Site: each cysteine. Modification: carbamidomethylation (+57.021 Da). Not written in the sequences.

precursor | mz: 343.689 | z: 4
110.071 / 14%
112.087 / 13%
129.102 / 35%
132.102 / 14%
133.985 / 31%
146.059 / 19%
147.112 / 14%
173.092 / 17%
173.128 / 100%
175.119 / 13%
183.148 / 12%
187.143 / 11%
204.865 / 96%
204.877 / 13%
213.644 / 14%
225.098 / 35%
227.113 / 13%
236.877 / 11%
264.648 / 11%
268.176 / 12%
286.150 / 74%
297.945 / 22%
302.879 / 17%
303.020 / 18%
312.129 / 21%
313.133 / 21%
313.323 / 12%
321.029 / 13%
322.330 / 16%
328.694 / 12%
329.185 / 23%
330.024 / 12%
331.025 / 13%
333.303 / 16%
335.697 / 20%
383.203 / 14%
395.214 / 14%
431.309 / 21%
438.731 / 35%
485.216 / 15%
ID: [+42.0106]-SRPLSDQDKRK
Match confidence: 99%
Not ruled out: none close
Monoisotopic mass: 1370.7266 Da; Explained intensity: 28%
Peak identities:
110.071 / 14% = none
112.087 / 13% = imm(R-NH3)
129.102 / 35% = y1-H2O
132.102 / 14% = none
133.985 / 31% = none
146.059 / 19% = none
147.112 / 14% = y1
173.092 / 17% = none
173.128 / 100% = none
175.119 / 13% = none
183.148 / 12% = none
187.143 / 11% = none
204.865 / 96% = none
204.877 / 13% = none
213.644 / 14% = none
225.098 / 35% = none
227.113 / 13% = none
236.877 / 11% = none
264.648 / 11% = none
268.176 / 12% = none
286.150 / 74% = b2
297.945 / 22% = none
302.879 / 17% = none
303.020 / 18% = none
312.129 / 21% = none
313.133 / 21% = none
313.323 / 12% = none
321.029 / 13% = none
322.330 / 16% = none
328.694 / 12% = y5-H2O²⁺
329.185 / 23% = y5-NH3²⁺
330.024 / 12% = none
331.025 / 13% = none
333.303 / 16% = none
335.697 / 20% = none
383.203 / 14% = b3
395.214 / 14% = y6²⁺
431.309 / 21% = y3
438.731 / 35% = y7²⁺
485.216 / 15% = none

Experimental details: Organism(s): Mus musculus. Conditions of this sample: genotype: wild type; treatment: IgG control pull-down. Protein cleavage by trypsin. MS/MS on Q Exactive, fragmentation by HCD.